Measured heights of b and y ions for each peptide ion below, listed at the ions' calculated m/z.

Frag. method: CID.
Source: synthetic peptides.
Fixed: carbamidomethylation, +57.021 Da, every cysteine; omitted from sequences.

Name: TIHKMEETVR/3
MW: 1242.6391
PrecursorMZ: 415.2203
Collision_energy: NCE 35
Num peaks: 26
175.119 13 y(1)
188.121 29 y(3)^2
215.139 76 b(2)
240.650 1 b(4)^2
252.642 1 y(4)^2
274.187 8 y(2)
306.170 6 b(5)^2
317.164 2 y(5)^2
352.198 19 b(3)
370.692 16 b(6)^2
375.235 36 y(3)
382.684 9 y(6)^2
435.213 11 b(7)^2
446.731 100 y(7)^2
480.293 5 b(4)
485.737 3 b(8)^2
504.278 38 y(4)
535.271 4 b(9)^2
571.803 28 y(9)^2
611.333 3 b(5)
633.320 19 y(5)
740.376 1 b(6)
764.361 61 y(6)
869.419 1 b(7)
892.456 8 y(7)
970.466 1 b(8)

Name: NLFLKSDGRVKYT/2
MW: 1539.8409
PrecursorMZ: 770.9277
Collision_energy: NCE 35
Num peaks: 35
228.134 3 b(2)
283.129 2 y(2)
352.211 1 b(6)^2
362.211 1 y(6)^2
375.203 44 b(3)
409.724 1 b(7)^2
411.224 4 y(3)
419.725 1 y(7)^2
438.235 1 b(8)^2
463.241 1 y(8)^2
488.287 9 b(4)
510.292 6 y(4)
516.285 5 b(9)^2
527.288 11 y(9)^2
565.819 3 b(10)^2
583.830 8 y(10)^2
616.382 4 b(5)
629.867 88 b(11)^2
657.364 47 y(11)^2
666.393 4 y(5)
703.414 20 b(6)
711.399 100 b(12)^2
713.906 7 y(12)^2
723.415 53 y(6)
818.441 25 b(7)
838.442 15 y(7)
875.462 1 b(8)
925.474 67 y(8)
1031.563 11 b(9)
1053.569 38 y(9)
1130.632 8 b(10)
1166.653 29 y(10)
1258.727 5 b(11)
1313.721 11 y(11)
1421.790 1 b(12)

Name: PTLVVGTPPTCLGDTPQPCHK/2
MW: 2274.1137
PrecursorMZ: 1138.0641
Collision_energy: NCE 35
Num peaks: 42
411.260 4 b(4)
444.202 1 y(3)
510.329 5 b(5)
541.255 10 y(4)
567.350 1 b(6)
668.398 6 b(7)
669.314 2 y(5)
707.316 1 y(12)^2
755.842 1 y(13)^2
765.451 1 b(8)
766.366 12 y(6)
804.369 20 y(14)^2
854.893 1 y(15)^2
862.503 1 b(9)
867.414 29 y(7)
883.403 5 y(16)^2
932.938 8 y(17)^2
963.551 1 b(10)
982.441 6 y(8)
982.472 6 y(18)^2
1039.014 10 y(19)^2
1039.463 10 y(9)
1065.011 3 b(20)^2
1089.538 2 y(20)^2
1123.582 1 b(11)
1152.547 3 y(10)
1236.666 2 b(12)
1293.687 1 b(13)
1312.577 3 y(11)
1408.714 15 b(14)
1413.625 2 y(12)
1509.762 4 b(15)
1510.678 10 y(13)
1606.815 1 b(16)
1607.730 100 y(14)
1708.778 7 y(15)
1734.873 6 b(17)
1765.800 20 y(16)
1831.926 1 b(18)
1864.868 6 y(17)
1963.936 1 y(18)
1991.957 1 b(19)

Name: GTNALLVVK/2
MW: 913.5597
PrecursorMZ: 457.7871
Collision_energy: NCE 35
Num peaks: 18
147.113 15 y(1)
159.076 17 b(2)
229.670 2 y(4)^2
246.181 33 y(2)
273.119 7 b(3)
286.213 1 y(5)^2
344.156 41 b(4)
345.250 49 y(3)
378.753 69 y(7)^2
429.276 12 y(8)^2
457.241 1 b(5)
458.334 3 y(4)
570.325 20 b(6)
571.418 98 y(5)
642.455 44 y(6)
669.393 20 b(7)
756.498 100 y(7)
768.461 26 b(8)

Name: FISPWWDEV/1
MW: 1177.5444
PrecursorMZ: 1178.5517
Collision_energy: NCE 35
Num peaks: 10
445.245 1 b(4)
548.235 6 y(4)
631.324 3 b(5)
734.314 3 y(5)
817.403 17 b(6)
831.367 100 y(6)
918.399 49 y(7)
932.430 15 b(7)
1031.483 2 y(8)
1061.473 28 b(8)

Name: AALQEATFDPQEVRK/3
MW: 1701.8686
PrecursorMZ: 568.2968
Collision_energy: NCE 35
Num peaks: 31
256.166 7 b(3)
266.166 1 y(4)^2
303.214 1 y(2)
330.195 1 y(5)^2
378.722 26 y(6)^2
384.224 6 b(4)
402.282 1 y(3)
436.235 4 y(7)^2
509.769 13 y(8)^2
513.267 9 b(5)
531.325 1 y(4)
560.293 20 y(9)^2
584.304 3 b(6)
595.812 50 y(10)^2
659.383 1 y(5)
660.333 100 y(11)^2
685.352 2 b(7)
724.362 93 y(12)^2
756.436 8 y(6)
778.889 1 b(14)^2
780.904 61 y(13)^2
816.423 5 y(14)^2
832.420 1 b(8)
871.463 1 y(7)
947.447 4 b(9)
1018.532 1 y(8)
1044.500 1 b(10)
1119.579 1 y(9)
1190.616 1 y(10)
1301.601 1 b(12)
1319.659 1 y(11)

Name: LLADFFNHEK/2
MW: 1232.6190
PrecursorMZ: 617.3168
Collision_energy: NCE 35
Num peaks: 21
227.175 17 b(2)
276.155 4 y(2)
298.213 4 b(3)
337.666 1 y(5)^2
411.201 10 y(6)^2
413.214 17 y(3)
413.239 17 b(4)
468.714 9 y(7)^2
504.233 82 y(8)^2
527.257 15 y(4)
544.264 1 b(9)^2
560.775 38 y(9)^2
674.326 28 y(5)
707.376 3 b(6)
821.394 40 y(6)
821.419 40 b(7)
936.421 37 y(7)
958.478 10 b(8)
1007.458 100 y(8)
1087.521 9 b(9)
1120.542 3 y(9)

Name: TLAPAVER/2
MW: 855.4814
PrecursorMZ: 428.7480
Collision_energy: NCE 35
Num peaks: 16
175.119 1 y(1)
215.139 54 b(2)
286.164 52 y(5)^2
286.176 52 b(3)
304.162 1 y(2)
321.682 22 y(6)^2
378.224 1 y(7)^2
383.229 1 b(4)
403.230 1 y(3)
454.266 1 b(5)
474.267 1 y(4)
553.334 1 b(6)
571.320 79 y(5)
642.357 100 y(6)
682.377 1 b(7)
755.441 1 y(7)

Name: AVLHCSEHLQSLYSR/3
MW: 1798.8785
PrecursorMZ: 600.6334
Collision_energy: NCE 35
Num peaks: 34
171.113 1 b(2)
175.119 1 y(1)
211.132 1 b(4)^2
213.111 1 y(3)^2
262.151 5 y(2)
284.197 5 b(3)
291.147 1 b(5)^2
377.198 5 y(6)^2
421.256 11 b(4)
425.214 17 y(3)
467.714 55 b(8)^2
502.270 23 y(8)^2
524.256 20 b(9)^2
538.298 27 y(4)
566.791 6 y(9)^2
581.286 14 b(5)
588.285 42 b(10)^2
610.307 8 y(10)^2
625.330 49 y(5)
690.322 87 y(11)^2
753.389 56 y(6)
758.852 100 y(12)^2
769.875 7 b(13)^2
797.361 12 b(7)
813.391 2 b(14)^2
815.394 80 y(13)^2
864.928 2 y(14)^2
866.473 22 y(7)
934.420 14 b(8)
1003.532 4 y(8)
1047.504 4 b(9)
1132.575 1 y(9)
1219.607 3 y(10)
1379.637 2 y(11)

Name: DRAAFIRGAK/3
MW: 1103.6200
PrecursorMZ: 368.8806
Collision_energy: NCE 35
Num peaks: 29
138.089 1 y(3)^2
147.113 13 y(1)
172.090 1 b(3)^2
207.608 3 b(4)^2
216.140 1 y(4)^2
218.150 1 y(2)
272.135 6 b(2)
272.682 6 y(5)^2
275.171 5 y(3)
281.143 1 b(5)^2
337.685 8 b(6)^2
343.172 12 b(3)
346.216 6 y(6)^2
381.735 3 y(7)^2
414.210 44 b(4)
415.735 24 b(7)^2
417.253 15 y(8)^2
431.272 51 y(4)
444.246 28 b(8)^2
479.764 100 b(9)^2
495.304 4 y(9)^2
544.357 19 y(5)
561.278 20 b(5)
674.362 4 b(6)
691.425 3 y(6)
762.462 1 y(7)
830.463 1 b(7)
833.499 1 y(8)
887.485 1 b(8)

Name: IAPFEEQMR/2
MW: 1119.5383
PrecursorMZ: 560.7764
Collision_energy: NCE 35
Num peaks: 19
175.119 1 y(1)
185.128 1 b(2)
282.134 1 y(4)^2
282.181 1 b(3)
306.159 1 y(2)
346.655 1 y(5)^2
420.189 1 y(6)^2
429.250 1 b(4)
434.218 1 y(3)
468.716 100 y(7)^2
504.234 2 y(8)^2
563.261 1 y(4)
687.335 1 b(6)
692.303 1 y(5)
815.393 1 b(7)
839.372 1 y(6)
936.424 7 y(7)
946.434 1 b(8)
1007.461 1 y(8)

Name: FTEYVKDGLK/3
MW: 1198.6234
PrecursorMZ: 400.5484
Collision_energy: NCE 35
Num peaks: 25
147.113 6 y(1)
159.113 1 y(3)^2
249.123 10 b(2)
260.197 1 y(2)
280.674 2 y(5)^2
317.218 9 y(3)
330.208 2 y(6)^2
378.166 6 b(3)
411.740 10 y(7)^2
432.245 6 y(4)
442.213 5 b(7)^2
470.724 6 b(8)^2
476.261 65 y(8)^2
526.785 100 y(9)^2
527.266 45 b(9)^2
541.229 2 b(4)
560.340 8 y(5)
640.298 2 b(5)
659.409 3 y(6)
768.393 1 b(6)
822.472 3 y(7)
883.420 1 b(7)
940.441 1 b(8)
1052.562 1 y(9)
1053.525 1 b(9)

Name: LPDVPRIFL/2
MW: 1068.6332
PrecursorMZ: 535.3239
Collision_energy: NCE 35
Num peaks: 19
211.144 2 b(2)
279.170 2 y(2)
323.208 1 y(5)^2
326.171 6 b(3)
339.700 1 b(6)^2
396.242 1 b(7)^2
425.239 10 b(4)
430.255 1 y(7)^2
469.777 100 b(8)^2
478.782 56 y(8)^2
522.292 1 b(5)
548.355 1 y(4)
645.408 26 y(5)
678.393 1 b(6)
744.477 7 y(6)
791.477 1 b(7)
859.504 10 y(7)
938.546 4 b(8)
956.556 3 y(8)

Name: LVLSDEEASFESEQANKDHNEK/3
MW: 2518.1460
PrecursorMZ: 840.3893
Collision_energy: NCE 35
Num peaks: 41
326.244 1 b(3)
390.198 1 y(3)
413.276 1 b(4)
442.715 1 y(7)^2
478.233 1 y(8)^2
527.257 1 y(4)
528.303 1 b(5)
542.263 1 y(9)^2
642.284 1 y(5)
650.300 1 y(11)^2
657.345 1 b(6)
714.821 1 y(12)^2
770.379 4 y(6)
786.388 1 b(7)
788.355 2 y(13)^2
831.871 5 y(14)^2
857.425 1 b(8)
867.390 4 y(15)^2
884.422 1 y(7)
931.911 6 y(16)^2
944.457 1 b(9)
955.459 1 y(8)
996.432 10 y(17)^2
996.955 10 b(18)^2
1053.946 15 y(18)^2
1065.485 1 b(19)^2
1083.518 1 y(9)
1091.526 1 b(10)
1097.462 46 y(19)^2
1122.506 1 b(20)^2
1154.004 100 y(20)^2
1187.027 1 b(21)^2
1203.538 2 y(21)^2
1212.560 1 y(10)
1220.568 1 b(11)
1299.592 1 y(11)
1307.600 1 b(12)
1428.635 1 y(12)
1436.643 1 b(13)
1564.701 1 b(14)
1749.781 1 b(16)